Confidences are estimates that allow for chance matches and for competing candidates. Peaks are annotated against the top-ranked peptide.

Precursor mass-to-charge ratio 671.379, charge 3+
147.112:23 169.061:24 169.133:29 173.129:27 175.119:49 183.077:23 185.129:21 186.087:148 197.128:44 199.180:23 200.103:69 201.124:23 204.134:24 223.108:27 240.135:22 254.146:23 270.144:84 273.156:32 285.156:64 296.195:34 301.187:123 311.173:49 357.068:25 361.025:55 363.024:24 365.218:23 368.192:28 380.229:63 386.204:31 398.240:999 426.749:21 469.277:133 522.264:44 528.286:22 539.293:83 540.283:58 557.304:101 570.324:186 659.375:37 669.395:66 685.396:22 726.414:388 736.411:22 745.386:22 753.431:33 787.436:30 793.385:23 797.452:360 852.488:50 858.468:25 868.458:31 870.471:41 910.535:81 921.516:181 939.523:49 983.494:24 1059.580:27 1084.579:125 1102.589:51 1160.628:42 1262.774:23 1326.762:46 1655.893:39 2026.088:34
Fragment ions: 147.112 -> y1 +K, 204.134 -> y2 +G, 301.187 -> y3 +P, 398.240 -> y4 +P, 469.277 -> y5 +A, 570.324 -> y6 +T, 669.395 -> y7 +V, 726.414 -> y8 +G, 797.452 -> y9 +A, 910.535 -> y10 +I, 1160.628 -> y12 +SY, 186.087 -> b2 +AN, 285.156 -> b3 +V, 386.204 -> b4 +T, 557.304 -> b5 +K(+43.01), 753.431 -> b7 +PV, 852.488 -> b8 +V, 426.749 -> b8(2+), 939.523 -> b9 +S, 1102.589 -> b10 +Y, 380.229 -> y4-18, 169.061 -> b2-17, 368.192 -> b4-18, 539.293 -> b5-18, 540.283 -> b5-17, 921.516 -> b9-18, 1084.579 -> b10-18, 169.133 -> int(PV-28), 173.129 -> int(VT-28), 185.129 -> int(IA), 197.128 -> int(PV), 201.124 -> int(VT), 270.144 -> int(TAP), 273.156 -> int(TK(+43.01)), 296.195 -> int(PVV), 659.375 -> int(PVVSYI)
Candidates, best first:
#1 ANVTK(+43.01)PVVSYIAGVTAPPGK: strong, 90%
Mods: carbamylation on K5 | Elemental formula: C91H150N24O27 | Monoisotopic mass: 2011.1102 Da | Intensity explained: 81% | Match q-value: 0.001 | Protein's organism: Pseudomonas aeruginosa | Precursor neutral mass: 2011.115 Da | Order not shown by the fragments: A1-N2, P6-V7

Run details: The sample derives from Pseudomonas aeruginosa BWHPSA046. The sample: strain: PAO1; material: total cell lysate; extract: streptavidin enrichment of desthiobiotin-clicked proteins. Digestion enzyme: trypsin. The experiment used Q Exactive Plus as its mass spectrometer. The software merged each recognised isotope cluster into one peak at charge 1.